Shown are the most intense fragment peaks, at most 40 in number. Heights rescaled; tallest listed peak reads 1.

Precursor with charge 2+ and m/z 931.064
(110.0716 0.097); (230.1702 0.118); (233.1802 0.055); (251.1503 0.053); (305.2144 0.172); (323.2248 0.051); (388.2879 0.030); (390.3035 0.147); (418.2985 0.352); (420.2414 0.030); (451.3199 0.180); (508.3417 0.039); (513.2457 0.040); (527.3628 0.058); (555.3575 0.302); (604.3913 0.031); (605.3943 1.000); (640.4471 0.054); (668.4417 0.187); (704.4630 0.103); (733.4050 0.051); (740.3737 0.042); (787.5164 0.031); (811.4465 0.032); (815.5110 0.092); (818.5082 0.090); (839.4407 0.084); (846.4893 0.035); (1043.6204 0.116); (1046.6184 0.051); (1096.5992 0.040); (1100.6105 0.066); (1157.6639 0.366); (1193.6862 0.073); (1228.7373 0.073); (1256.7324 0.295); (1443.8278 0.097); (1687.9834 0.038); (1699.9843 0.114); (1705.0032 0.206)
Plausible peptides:
#1 [TMTpro]-IHLFDINVPGK[TMTpro] [99%]
Modifications: a TMTpro tag on the N-terminus and a TMTpro tag on K11
Elemental formula: C75[13C]14H143N17[15N]4O21
Bonds covered: 9 of 10
From protein: omega-amidase (NIT2, A0A9F2N8R2)
Location: 120-130
Observed mass: 1860.113 Da
Annotation:
110.0716	imm(H)
251.1503	int. HL
305.2144	whole tag
390.3035	a1
418.2985	b1
451.3199	y1
508.3417	y2
513.2457	int. HLFD
527.3628	a2
555.3575	b2
605.3943	y3
640.4471	a3
668.4417	b3
704.4630	y4
787.5164	a4
815.5110	b4
818.5082	y5
1043.6204	b6
1046.6184	y7
1157.6639	b7
1193.6862	y8
1228.7373	a8
1256.7324	b8
1443.8278	y10

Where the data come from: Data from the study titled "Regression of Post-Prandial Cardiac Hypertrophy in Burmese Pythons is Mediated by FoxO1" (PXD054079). The analysed material came from Python bivittatus. Sample conditions: material: heart ventricle tissue; mixed: pooled feeding timepoints (TMT multiplex). Peptides were produced with trypsin as the protease. MS used: Q Exactive HF-X. Peaks come from MaxQuant's processed lists, in which most multiply charged fragments are given as 1+.